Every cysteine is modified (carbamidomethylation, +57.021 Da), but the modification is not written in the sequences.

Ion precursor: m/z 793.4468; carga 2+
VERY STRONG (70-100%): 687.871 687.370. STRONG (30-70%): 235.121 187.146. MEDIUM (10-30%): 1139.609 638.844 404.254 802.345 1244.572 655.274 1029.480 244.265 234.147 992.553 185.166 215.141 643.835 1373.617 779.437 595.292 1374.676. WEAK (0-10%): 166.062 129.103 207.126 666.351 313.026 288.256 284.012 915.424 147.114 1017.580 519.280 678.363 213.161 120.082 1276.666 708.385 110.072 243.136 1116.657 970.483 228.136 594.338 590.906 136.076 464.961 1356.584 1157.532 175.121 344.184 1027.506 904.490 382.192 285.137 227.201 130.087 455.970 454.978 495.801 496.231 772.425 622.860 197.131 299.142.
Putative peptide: VLPHFNVLFDGLSK
Confidence: almost certain
Competing matches: none found
Modified residues: none
Molecular formula: C76H116N18O19
Theoretical neutral mass: 1584.8664 Da
Precursor mass error: +8.0 ppm
Source protein: Protein VAC14 homolog (VAC14, Q08AM6)
Residues: 128-141
Organism: Homo sapiens
Neutral mass: 1584.879 Da
Residues the ladder does not order: V1-L2, G11-L12
Marked peaks: 147.114 y1, 234.147 y2, 404.254 y4, 519.280 y5, 666.351 y6, 779.437 y7, 992.553 y9, 1139.609 y10, 1276.666 y11, 638.844 y11²⁺, 687.370 y12²⁺, 213.161 b2, 594.338 b5, 708.385 b6, 129.103 y1-H2O, 130.087 y1-NH3, 678.363 y12-H2O²⁺, 185.166 a2, 382.192 internal-PHF, 496.231 internal-PHFN, 110.072 imm H, 120.082 imm F, 687.871 y12²⁺ iso1

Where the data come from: Organism: Homo sapiens. Which fragmentation method? HCD.